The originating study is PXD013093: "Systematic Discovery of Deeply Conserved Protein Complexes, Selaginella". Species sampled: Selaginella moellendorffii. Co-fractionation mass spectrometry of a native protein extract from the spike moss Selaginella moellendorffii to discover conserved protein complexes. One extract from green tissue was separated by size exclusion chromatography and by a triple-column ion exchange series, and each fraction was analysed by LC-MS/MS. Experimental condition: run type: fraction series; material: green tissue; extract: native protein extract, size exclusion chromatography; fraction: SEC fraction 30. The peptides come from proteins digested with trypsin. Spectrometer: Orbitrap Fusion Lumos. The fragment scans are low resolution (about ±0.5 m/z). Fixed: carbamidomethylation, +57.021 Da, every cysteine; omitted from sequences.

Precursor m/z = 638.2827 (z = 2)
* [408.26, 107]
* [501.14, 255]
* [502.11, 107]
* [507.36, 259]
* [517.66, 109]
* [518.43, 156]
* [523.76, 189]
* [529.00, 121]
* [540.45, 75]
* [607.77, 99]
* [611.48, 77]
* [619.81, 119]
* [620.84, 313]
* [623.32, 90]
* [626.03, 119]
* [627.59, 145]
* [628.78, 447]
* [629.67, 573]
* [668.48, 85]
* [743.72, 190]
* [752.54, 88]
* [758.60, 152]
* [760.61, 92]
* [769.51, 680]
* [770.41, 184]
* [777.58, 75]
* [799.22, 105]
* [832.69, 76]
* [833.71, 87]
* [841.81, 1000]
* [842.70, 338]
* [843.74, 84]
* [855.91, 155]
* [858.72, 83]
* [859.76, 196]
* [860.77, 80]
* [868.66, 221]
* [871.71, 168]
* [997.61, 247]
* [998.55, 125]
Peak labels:
| m/z | ion |
|---|---|
| 540.45 | y4 |
| 668.48 | y5 +Q |
| 769.51 | y6 +T |
| 868.66 | y7 +V |
| 997.61 | y8 +E |
| 408.26 | b3 +YDE |
| 507.36 | b4 +V |
| 752.54 | y6-NH3 |
| 629.67 | precursor-H2O²⁺ |
| 770.41 | y6 iso1 |
| 998.55 | y8 iso1 |
Best hit: YDEVTQFMDK, probability 99%
Mods: none | Formula: C56H82N12O20S | Explained intensity: 34% | Observed mass: 1274.551 Da